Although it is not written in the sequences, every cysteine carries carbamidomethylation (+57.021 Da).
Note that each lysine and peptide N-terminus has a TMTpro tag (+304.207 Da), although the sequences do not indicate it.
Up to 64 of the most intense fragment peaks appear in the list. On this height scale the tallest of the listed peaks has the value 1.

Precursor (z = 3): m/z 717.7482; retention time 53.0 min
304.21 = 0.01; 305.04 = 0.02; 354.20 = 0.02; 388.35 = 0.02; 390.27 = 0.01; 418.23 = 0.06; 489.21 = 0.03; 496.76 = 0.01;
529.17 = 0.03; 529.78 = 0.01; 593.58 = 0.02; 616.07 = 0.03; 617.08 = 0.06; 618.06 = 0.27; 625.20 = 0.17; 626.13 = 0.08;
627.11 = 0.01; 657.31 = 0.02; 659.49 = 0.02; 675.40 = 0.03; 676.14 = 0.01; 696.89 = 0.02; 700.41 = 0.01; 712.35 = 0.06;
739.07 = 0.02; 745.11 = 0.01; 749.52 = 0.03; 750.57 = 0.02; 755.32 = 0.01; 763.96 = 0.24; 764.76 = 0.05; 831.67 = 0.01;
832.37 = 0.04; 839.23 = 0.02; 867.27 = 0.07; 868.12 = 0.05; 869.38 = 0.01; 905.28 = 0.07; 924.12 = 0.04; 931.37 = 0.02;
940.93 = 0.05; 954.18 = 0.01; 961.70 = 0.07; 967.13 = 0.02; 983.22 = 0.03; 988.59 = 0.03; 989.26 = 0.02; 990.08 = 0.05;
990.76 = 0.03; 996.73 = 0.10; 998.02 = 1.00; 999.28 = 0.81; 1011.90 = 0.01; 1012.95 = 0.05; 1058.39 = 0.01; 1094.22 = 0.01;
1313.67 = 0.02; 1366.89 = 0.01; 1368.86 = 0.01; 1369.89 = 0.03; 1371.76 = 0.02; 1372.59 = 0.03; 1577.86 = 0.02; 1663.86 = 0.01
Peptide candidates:
- LAWYQQKPGQAPR, near certain
PTMs: only the fixed ones | Error: -0.8 ppm | Matched intensity: 20% | Measured neutral mass: 2150.223 Da | Cleavage: one end was not made by the enzyme
Assigned peaks: b1 = 418.23, b2 = 489.21, y7++ = 529.17, y8++ = 593.58, y6 = 625.20, y6 M+1 = 626.13, b3 = 675.40, b7++ = 763.96, y12++ = 867.27, b10++ = 905.28, b12++ = 989.26, y9 = 1313.67

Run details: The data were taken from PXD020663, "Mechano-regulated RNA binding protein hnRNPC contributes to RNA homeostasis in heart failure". Sample organism: Homo sapiens. The study asks how extracellular matrix remodelling in heart failure changes the RNA-binding protein hnRNPC, its localisation to the sarcomeric Z-disk, and alternative splicing. The proteomics part uses hnRNPC immunoprecipitation and TMT-labelled quantitative proteomics. Cleaved with trypsin. Instrument: Orbitrap Fusion Lumos (fragmentation by CID). MS2 resolution: low (0.5 m/z tolerance).